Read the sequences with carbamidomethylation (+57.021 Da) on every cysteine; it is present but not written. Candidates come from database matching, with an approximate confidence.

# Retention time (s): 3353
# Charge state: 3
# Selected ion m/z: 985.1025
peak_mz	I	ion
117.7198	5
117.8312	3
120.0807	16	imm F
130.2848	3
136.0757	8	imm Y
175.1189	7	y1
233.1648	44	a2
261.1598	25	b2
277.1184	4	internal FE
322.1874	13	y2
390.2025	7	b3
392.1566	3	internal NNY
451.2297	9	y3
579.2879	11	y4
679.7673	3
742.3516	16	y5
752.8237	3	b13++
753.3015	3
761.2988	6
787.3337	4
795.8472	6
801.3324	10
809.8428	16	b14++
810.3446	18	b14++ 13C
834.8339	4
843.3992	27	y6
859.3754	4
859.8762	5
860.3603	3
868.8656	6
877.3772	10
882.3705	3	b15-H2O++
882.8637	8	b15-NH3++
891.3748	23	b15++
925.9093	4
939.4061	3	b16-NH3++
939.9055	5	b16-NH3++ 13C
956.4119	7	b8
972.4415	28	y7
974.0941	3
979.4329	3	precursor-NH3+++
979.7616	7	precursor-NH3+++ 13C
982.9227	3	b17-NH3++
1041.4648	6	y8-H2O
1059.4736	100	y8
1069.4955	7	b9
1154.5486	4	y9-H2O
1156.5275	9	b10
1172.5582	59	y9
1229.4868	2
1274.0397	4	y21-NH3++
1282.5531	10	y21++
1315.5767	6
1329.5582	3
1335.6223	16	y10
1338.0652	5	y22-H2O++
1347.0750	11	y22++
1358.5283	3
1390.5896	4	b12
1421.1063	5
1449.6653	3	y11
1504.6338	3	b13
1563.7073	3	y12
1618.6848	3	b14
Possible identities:
- LFEGENEHLSSM[Oxidation]NNYLSETYQEFR, 0.99
Chemical formula: C128H185N33O46S
Calculated monoisotopic mass: 2952.2872 Da
Precursor error: -0.5 ppm
Bond coverage: 17 of 23
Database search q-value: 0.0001
From protein: Ras GTPase-activating-like protein IQGAP2 (IQGAP2, Q13576)
Protein positions: 1153-1176
Species: Homo sapiens
Residues the ladder does not order: L1-F2, G4-H8, S11-M12

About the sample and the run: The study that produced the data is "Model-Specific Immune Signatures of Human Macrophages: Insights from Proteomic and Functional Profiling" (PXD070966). Sample: Homo sapiens. Sample details: material: PBMC-derived macrophages; treatment: untreated; time: 48 h; medium: RPMI-1640 with 5% human serum and M-CSF. The proteins were cleaved with trypsin. Instrument and fragmentation method: Orbitrap Exploris 480, HCD.